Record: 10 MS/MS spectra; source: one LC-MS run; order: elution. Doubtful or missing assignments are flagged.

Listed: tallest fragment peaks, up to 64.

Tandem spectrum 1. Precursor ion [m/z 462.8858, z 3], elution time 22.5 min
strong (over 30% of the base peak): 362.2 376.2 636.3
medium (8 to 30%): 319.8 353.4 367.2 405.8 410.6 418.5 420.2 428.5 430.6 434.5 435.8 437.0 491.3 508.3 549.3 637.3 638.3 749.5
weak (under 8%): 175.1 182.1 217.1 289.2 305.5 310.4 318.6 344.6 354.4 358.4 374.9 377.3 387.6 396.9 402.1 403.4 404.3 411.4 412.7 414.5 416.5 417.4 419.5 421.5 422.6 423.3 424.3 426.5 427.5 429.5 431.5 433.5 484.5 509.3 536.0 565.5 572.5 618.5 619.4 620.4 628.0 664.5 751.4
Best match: (+27.99)-NTKHEISEMNR - more likely than not, 80%; else NT(+27.99)KHEISEMNR - less likely, 5%
Interpreted peaks (best match): y1 +R at 175.1; y2 +N at 289.2; y3 +M at 420.2; y4 +E at 549.3; y5 +S at 636.3; y6 +I at 749.5; y8++ +HE at 508.3; b5 at 638.3; b5++ at 319.8; b6 +I at 751.4; b6++ at 376.2; b4-H2O at 491.3; y5 iso1 at 637.3

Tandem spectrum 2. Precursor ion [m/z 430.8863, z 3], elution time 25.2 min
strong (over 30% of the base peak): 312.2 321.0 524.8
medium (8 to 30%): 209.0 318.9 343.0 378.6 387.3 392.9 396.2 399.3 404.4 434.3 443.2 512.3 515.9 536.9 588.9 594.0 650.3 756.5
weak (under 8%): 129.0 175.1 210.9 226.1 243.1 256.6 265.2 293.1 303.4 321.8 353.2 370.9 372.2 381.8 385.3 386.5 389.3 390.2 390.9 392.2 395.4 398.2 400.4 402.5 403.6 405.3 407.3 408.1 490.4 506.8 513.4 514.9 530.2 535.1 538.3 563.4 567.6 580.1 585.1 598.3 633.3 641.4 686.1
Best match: NKYEDE(-18.01)INKR - less likely, 35%
Interpreted peaks: y1 +R at 175.1; y2 +K at 303.4; y5 +E(-18.01)IN at 641.4; y5++ at 321.0; y6 +D at 756.5; y6++ at 378.6; y7++ +E at 443.2; y8++ +Y at 524.8; y9++ +K at 588.9; y9+++ at 392.9; b2 +NK at 243.1; b4 +YE at 535.1; b5 +D at 650.3; y3-H2O at 399.3; y4-H2O at 512.3; y5-H2O++ at 312.2; y7-H2O++ at 434.3; y8-H2O++ at 515.9; y3-H2O iso1 at 400.4

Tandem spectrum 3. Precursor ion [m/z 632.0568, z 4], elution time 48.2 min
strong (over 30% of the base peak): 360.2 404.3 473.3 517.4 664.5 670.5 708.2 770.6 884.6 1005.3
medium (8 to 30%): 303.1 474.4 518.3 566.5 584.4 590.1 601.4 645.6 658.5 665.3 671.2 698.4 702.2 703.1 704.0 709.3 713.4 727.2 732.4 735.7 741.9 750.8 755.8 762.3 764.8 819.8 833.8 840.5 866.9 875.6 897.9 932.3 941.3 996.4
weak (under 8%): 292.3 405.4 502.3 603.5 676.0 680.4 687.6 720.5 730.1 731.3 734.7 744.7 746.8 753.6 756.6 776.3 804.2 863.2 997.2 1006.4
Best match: SKAEAESLYQSKYEELQITAGR, carrying an aluminium ion in place of three protons (+23.958 Da) at an undetermined site - highly likely, 90%
Interpreted peaks: y3 +AGR at 303.1; y4 +T at 404.3; y5 +I at 517.4; y13++ at 762.3; b7 at 727.2; b8 +L at 840.5; b10++ +YQ at 566.5; b13++ +SKY at 755.8; b14++ +E at 819.8; b15++ +E at 884.6; b16++ +L at 941.3; b17++ +Q at 1005.3; b17+++ at 670.5; b18+++ +I at 708.2; b19+++ +T at 741.9; b15-H2O++ at 875.6; y6 or y11-H2O++ at 645.6; y4 iso1 at 405.4; y5 iso1 at 518.3

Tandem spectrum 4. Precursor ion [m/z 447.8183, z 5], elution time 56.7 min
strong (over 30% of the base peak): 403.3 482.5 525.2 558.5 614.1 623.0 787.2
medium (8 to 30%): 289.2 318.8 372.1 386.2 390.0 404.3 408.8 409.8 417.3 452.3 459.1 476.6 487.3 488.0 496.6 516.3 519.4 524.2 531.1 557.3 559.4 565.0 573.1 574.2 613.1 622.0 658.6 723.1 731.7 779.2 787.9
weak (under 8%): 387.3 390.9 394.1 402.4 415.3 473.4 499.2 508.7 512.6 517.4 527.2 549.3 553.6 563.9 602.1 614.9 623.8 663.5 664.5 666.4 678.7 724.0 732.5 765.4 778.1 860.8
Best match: no reliable match

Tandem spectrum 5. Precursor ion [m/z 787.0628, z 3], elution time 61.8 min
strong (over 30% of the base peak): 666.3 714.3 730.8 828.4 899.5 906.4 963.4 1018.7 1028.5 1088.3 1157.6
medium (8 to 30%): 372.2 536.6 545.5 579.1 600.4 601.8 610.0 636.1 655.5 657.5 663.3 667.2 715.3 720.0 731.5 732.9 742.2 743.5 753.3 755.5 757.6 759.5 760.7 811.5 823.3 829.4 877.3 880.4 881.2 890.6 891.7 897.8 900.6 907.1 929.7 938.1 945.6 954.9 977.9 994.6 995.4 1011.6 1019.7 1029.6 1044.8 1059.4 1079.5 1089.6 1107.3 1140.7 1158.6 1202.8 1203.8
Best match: LASYLDKVQALEEANNDLE(-18.01)NK - highly likely, 85%
Interpreted peaks: y3 +E(-18.01)NK at 372.2; y5 +DL at 600.4; y6 +N at 714.3; y7 +N at 828.4; y8 +A at 899.5; y9 +E at 1028.5; y10 +E at 1157.6; y11++ +L at 636.1; y16++ at 906.4; y17++ +L at 963.4; y18++ +Y at 1044.8; y19++ +S at 1088.3; b8 at 890.6; b9 +Q at 1018.7; b10 +A at 1089.6; b10++ at 545.5; b11 +L at 1202.8; b12++ +E at 666.3; b13++ +E at 730.8; b17++ at 938.1; b18++ +L at 994.6; b20++ +E(-18.01)N at 1107.3; b12-H2O++ at 657.5; b14-H2O++ at 757.6; y6 iso1 at 715.3; y7 iso1 at 829.4; b8 iso1 at 891.7; y8 iso1 at 900.6; b9 iso1 at 1019.7; y9 iso1 at 1029.6; y10 iso1 at 1158.6; b11 iso1 at 1203.8

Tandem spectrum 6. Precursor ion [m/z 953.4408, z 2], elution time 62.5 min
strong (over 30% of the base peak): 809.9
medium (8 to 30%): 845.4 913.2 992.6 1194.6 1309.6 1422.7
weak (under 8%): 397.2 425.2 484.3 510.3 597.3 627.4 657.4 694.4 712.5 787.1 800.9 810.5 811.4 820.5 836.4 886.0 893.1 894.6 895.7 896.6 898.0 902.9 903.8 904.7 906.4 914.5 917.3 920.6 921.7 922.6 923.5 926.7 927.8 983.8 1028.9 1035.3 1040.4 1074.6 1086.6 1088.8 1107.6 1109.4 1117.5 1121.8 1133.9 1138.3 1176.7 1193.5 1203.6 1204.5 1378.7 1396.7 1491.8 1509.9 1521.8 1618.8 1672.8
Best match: DTAPVLDSDGS(+27.99)YFIYSK - highly likely, 90%
Interpreted peaks: y3 +YSK at 397.2; y4 +I at 510.3; y5 +F at 657.4; y6 +Y at 820.5; y8 +GS(+27.99) at 992.6; y9 +D at 1107.6; y10 +S at 1194.6; y11 +D at 1309.6; y12 +L at 1422.7; y13 +V at 1521.8; y14 +P at 1618.8; y14++ at 809.9; y15++ +A at 845.4; b5 at 484.3; b6 +L at 597.3; b7 +D at 712.5; b9 +SD at 914.5; b13 at 1396.7; b14 +I at 1509.9; y14-H2O++ at 800.9; b7-H2O at 694.4; b14-H2O at 1491.8

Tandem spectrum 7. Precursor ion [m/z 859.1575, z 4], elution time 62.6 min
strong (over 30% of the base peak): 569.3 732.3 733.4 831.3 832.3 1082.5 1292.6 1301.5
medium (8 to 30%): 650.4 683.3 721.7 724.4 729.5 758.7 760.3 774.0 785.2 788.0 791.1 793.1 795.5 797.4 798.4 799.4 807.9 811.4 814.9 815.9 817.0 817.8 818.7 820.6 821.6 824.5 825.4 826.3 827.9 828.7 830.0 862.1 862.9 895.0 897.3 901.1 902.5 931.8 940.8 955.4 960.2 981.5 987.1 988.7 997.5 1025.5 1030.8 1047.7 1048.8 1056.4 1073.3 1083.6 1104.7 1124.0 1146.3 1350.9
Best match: ATLTVDKPSSTAYM(+15.99)QLSSLTSEDSAVYYC(+57.02)AR as its M+2 isotope - about even, 55%; else ATLTVDKSSSTVYMQLSSLTSEDSAVYYC(+57.02)AR - less likely, 30%
Interpreted peaks (best match): y4 at 569.3; y5 +Y at 732.3; y6 +V at 831.3; b7 at 729.5; b8 +P at 826.3; b20++ at 1056.4; b25++ at 1301.5; b26++ +V at 1350.9; y7 or y16-H2O++ at 902.5; y5 iso1 at 733.4

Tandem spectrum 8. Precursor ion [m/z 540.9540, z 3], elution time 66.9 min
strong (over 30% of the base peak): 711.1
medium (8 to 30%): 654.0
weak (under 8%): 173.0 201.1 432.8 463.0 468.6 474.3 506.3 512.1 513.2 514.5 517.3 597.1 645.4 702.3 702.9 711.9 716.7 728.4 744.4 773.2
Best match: unknown

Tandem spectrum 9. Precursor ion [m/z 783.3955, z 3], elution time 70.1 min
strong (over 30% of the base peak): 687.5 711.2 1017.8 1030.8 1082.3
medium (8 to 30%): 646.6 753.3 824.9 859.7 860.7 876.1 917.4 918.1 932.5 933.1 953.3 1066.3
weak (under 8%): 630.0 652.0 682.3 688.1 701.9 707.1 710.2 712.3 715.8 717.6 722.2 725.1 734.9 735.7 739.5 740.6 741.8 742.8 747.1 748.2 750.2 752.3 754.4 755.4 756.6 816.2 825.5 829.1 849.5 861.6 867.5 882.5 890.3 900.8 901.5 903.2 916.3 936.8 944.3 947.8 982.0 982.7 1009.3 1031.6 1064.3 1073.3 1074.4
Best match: DTAPVLDSDGSYFIYSKLDIK as its M+1 isotope - highly likely, 85%
Interpreted peaks: y15++ at 876.1; y16++ +L at 932.5; y18++ +PV at 1030.8; y18+++ at 687.5; y19++ +A at 1066.3; y19+++ at 711.2

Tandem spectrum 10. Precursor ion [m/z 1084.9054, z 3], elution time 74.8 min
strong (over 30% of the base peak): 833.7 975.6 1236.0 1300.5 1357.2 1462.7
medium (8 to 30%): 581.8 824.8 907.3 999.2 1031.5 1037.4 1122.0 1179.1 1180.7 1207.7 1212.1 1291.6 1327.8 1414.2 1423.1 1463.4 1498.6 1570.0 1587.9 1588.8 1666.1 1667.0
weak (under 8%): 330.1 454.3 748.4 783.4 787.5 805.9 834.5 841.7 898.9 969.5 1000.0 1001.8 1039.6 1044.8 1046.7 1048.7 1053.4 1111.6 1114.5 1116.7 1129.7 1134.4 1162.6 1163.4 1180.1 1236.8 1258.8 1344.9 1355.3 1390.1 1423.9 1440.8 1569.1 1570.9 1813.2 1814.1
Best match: no confident match

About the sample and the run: The study covers Mus musculus and Rattus norvegicus. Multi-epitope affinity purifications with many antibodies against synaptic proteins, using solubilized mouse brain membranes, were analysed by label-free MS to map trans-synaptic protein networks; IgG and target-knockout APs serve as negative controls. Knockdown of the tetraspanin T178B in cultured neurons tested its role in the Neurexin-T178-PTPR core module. Recorded for this sample: material: brain membrane fraction; genotype: HA-CBLN1 knock-in; treatment: affinity purification with anti-HA-CBLN1; method: Orbitrap Elite, CID top10. Enzyme used for proteolysis: trypsin. Fragment m/z values are accurate only to about 0.5.